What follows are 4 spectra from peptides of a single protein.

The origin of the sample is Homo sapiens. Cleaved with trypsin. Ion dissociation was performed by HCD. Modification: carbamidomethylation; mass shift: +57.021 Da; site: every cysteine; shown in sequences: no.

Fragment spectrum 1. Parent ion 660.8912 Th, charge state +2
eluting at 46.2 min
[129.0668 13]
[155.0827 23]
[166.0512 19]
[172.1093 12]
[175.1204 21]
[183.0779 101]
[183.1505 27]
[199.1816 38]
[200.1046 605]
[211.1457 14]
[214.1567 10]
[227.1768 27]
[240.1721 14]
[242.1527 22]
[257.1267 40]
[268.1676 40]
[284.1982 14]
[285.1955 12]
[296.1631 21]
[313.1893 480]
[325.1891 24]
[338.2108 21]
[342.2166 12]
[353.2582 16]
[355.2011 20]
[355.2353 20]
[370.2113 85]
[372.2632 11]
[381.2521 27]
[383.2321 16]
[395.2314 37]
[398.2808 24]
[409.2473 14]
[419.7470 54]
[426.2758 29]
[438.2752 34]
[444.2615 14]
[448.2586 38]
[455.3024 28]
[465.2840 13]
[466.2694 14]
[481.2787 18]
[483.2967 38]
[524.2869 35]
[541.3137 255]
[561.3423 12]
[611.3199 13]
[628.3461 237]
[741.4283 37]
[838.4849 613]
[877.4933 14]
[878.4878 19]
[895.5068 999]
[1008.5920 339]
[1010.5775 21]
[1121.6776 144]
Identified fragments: 175.1204 is y1 +R; 444.2615 is y4 +PAT; 541.3137 is y5 +P; 628.3461 is y6 +S; 741.4283 is y7 +I; 838.4849 is y8 +P; 419.7470 is y8++; 895.5068 is y9 +G; 448.2586 is y9++; 1008.5920 is y10 +L; 1121.6776 is y11 +L; 561.3423 is y11++; 200.1046 is b2 +AQ; 313.1893 is b3 +L; 426.2758 is b4 +L; 483.2967 is b5 +G; 524.2869 is y5-NH3; 611.3199 is y6-NH3; 877.4933 is y9-H2O; 878.4878 is y9-NH3; 183.0779 is b2-NH3; 296.1631 is b3-NH3; 409.2473 is b4-NH3; 465.2840 is b5-H2O; 466.2694 is b5-NH3; 172.1093 is a2; 285.1955 is a3; 398.2808 is a4; 455.3024 is a5; 155.0827 is internal-GP; 183.1505 is internal-PI-CO; 199.1816 is internal-LL-CO; 211.1457 is internal-PI; 214.1567 is internal-QL-CO; 227.1768 is internal-LL; 242.1527 is internal-QL; 268.1676 is internal-LGP; 284.1982 is internal-LLG; 355.2011 is internal-GPIS; 355.2353 is internal-QLL; 381.2521 is internal-LLGP; 395.2314 is internal-PISP
First choice: AQLLGPISPPATR
Estimated probability: 0.99
Not ruled out: none close

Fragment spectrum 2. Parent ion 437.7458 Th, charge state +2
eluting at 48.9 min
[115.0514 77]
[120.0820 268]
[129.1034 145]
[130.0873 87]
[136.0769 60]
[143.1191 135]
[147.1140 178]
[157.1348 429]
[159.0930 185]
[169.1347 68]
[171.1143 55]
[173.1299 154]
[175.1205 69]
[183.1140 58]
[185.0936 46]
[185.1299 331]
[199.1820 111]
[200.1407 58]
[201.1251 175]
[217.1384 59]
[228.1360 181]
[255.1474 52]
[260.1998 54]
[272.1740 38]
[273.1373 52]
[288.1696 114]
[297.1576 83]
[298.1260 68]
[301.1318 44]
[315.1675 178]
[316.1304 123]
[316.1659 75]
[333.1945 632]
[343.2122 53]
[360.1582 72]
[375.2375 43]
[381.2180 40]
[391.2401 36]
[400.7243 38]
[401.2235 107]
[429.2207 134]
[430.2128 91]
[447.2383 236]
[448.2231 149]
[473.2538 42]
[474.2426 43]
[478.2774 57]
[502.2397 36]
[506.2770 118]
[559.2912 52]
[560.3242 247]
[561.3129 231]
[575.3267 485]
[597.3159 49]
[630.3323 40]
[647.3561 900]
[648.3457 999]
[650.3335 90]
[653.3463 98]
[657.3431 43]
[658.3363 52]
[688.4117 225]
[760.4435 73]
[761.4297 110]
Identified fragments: 147.1140 is y1 +K; 333.1945 is y2 +W; 447.2383 is y3 +N; 560.3242 is y4 +L; 647.3561 is y5 +S; 760.4435 is y6 +L; 115.0514 is b2 +GG; 228.1360 is b3 +L; 315.1675 is b4 +S; 129.1034 is y1-H2O; 130.0873 is y1-NH3; 316.1659 is y2-NH3; 430.2128 is y3-NH3; 630.3323 is y5-NH3; 400.7243 is y7-NH3++; 297.1576 is b4-H2O; 200.1407 is a3; 159.0930 is imm. W
First choice: GGLSLNWK
Estimated probability: 0.99
Not ruled out: none close

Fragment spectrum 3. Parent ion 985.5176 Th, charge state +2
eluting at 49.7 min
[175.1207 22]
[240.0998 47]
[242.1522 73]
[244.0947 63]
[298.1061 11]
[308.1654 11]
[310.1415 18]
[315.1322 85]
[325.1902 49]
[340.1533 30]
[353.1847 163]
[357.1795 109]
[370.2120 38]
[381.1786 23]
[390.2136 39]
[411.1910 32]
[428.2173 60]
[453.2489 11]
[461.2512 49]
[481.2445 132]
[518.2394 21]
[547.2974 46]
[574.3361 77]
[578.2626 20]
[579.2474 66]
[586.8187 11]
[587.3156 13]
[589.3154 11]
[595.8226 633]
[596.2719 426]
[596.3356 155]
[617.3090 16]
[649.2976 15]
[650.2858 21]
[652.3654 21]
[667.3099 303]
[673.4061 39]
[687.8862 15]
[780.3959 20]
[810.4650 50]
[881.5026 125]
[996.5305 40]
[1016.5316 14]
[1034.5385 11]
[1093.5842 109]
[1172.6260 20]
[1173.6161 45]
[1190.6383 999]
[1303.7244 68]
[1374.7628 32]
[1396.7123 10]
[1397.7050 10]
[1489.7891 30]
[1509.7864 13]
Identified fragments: 175.1207 is y1 +R; 390.2136 is y3 +SQ; 461.2512 is y4 +A; 574.3361 is y5 +L; 673.4061 is y6 +V; 810.4650 is y7 +H; 881.5026 is y8 +A; 996.5305 is y9 +D; 1093.5842 is y10 +P; 547.2974 is y10++; 1190.6383 is y11 +P; 595.8226 is y11++; 1303.7244 is y12 +L; 652.3654 is y12++; 1374.7628 is y13 +A; 687.8862 is y13++; 1489.7891 is y14 +D; 240.0998 is b2 +[Gln->pyro-Glu]-QQ; 353.1847 is b3 +L; 481.2445 is b4 +Q; 596.2719 is b5 +D; 667.3099 is b6 +A; 780.3959 is b7 +L; 1509.7864 is b14; 1172.6260 is y11-H2O; 1173.6161 is y11-NH3; 586.8187 is y11-H2O++; 587.3156 is y11-NH3++; 578.2626 is b5-H2O; 579.2474 is b5-NH3; 649.2976 is b6-H2O; 650.2858 is b6-NH3; 325.1902 is a3; 453.2489 is a4; 242.1522 is internal-QL; 244.0947 is internal-QD; 310.1415 is internal-PPD; 315.1322 is internal-QDA; 357.1795 is internal-LQD; 370.2120 is internal-QLQ; 381.1786 is internal-PPDA; 428.2173 is internal-LQDA; 518.2394 is internal-PPDAH; 617.3090 is internal-PPDAHV
First choice: [Gln->pyro-Glu]-QQLQDALPPDAHVLASQR
Estimated probability: 0.99
Not ruled out: none close

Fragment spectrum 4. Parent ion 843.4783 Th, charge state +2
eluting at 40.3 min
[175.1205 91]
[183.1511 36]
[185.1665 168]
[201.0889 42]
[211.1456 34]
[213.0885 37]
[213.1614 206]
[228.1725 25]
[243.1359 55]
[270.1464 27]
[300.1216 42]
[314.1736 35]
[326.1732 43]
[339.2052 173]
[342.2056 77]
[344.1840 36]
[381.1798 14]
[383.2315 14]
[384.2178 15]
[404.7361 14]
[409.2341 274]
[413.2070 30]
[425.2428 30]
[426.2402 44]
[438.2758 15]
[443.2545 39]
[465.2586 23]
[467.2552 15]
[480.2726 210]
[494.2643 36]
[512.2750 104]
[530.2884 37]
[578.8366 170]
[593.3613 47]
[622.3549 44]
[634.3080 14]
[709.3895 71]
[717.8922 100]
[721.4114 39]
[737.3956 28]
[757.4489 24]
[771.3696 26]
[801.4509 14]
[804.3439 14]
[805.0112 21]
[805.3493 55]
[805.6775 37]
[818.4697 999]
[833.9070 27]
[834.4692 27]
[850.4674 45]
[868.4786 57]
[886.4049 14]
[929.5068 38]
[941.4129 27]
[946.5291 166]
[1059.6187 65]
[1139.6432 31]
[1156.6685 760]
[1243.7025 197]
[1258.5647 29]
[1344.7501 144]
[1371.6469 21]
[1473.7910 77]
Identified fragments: 175.1205 is y1 +R; 409.2341 is y3 +PH; 480.2726 is y4 +A; 593.3613 is y5 +I; 721.4114 is y6 +Q; 818.4697 is y7 +P; 946.5291 is y8 +Q; 1059.6187 is y9 +L; 1156.6685 is y10 +P; 578.8366 is y10++; 1243.7025 is y11 +S; 622.3549 is y11++; 1344.7501 is y12 +T; 1473.7910 is y13 +E; 737.3956 is y13++; 213.1614 is b2 +VL; 342.2056 is b3 +E; 443.2545 is b4 +T; 530.2884 is b5 +S; 868.4786 is b8 +PLQ; 801.4509 is y7-NH3; 929.5068 is y8-NH3; 465.2586 is y8-NH3++; 1139.6432 is y10-NH3; 425.2428 is b4-H2O; 512.2750 is b5-H2O; 850.4674 is b8-H2O; 185.1665 is a2; 834.4692 is prec-H2O++; 183.1511 is internal-PL-CO; 211.1456 is internal-PL; 243.1359 is internal-LE; 326.1732 is internal-LET-H2O; 339.2052 is internal-PLQ; 344.1840 is internal-LET; 426.2402 is internal-SPLQ
First choice: VLETSPLQPQIAPHR
Estimated probability: 0.99
Not ruled out: none close

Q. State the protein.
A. Patatin-like phospholipase domain-containing protein 5 (PNPLA5, Q7Z6Z6).

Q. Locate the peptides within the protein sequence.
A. QQLQDALPPDAHVLASQR (98-115), GGLSLNWK (288-295), AQLLGPISPPATR (393-405), VLETSPLQPQIAPHR (406-420).

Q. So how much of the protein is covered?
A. Coverage 13% (54/429 residues).